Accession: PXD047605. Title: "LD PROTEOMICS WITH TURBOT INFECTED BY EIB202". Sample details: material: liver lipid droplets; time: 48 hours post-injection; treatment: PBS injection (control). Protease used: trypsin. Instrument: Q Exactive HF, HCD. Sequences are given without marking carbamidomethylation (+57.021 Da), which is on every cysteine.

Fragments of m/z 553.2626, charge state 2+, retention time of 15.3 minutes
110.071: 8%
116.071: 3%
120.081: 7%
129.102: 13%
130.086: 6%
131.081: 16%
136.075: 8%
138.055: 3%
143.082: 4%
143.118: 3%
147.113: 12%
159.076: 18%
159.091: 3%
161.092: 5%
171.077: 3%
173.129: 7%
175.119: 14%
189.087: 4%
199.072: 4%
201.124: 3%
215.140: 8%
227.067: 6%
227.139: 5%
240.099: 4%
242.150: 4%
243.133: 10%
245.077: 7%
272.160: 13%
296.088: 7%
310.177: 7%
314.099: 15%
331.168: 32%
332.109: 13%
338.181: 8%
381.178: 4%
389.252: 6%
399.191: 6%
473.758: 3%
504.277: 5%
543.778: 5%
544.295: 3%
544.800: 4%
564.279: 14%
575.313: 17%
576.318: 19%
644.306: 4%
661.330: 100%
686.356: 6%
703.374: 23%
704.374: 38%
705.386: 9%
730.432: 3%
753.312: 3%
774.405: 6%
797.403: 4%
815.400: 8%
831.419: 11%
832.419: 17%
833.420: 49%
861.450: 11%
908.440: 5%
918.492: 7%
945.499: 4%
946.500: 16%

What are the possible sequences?
EDSLPPEYR (almost certain, 99%)

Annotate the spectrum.
Y immonium (136.075); y1 (175.119); b2-H2O (227.067); b2 (245.077); b3-H2O (314.099); y5 2+ (331.168); b3 (332.109); y2 (338.181); y4 (564.279); y5-NH3 (644.306); y5 (661.330); y6 (774.405); y7 (861.450)

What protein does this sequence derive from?
Calpastatin (A0A8D3ACS7), residues 526 to 534; number of other genes with the same peptide: 10.

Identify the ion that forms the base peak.
m/z 661.330 is labelled y5, which refers to the last 5 residues (PPEYR), charge 1+.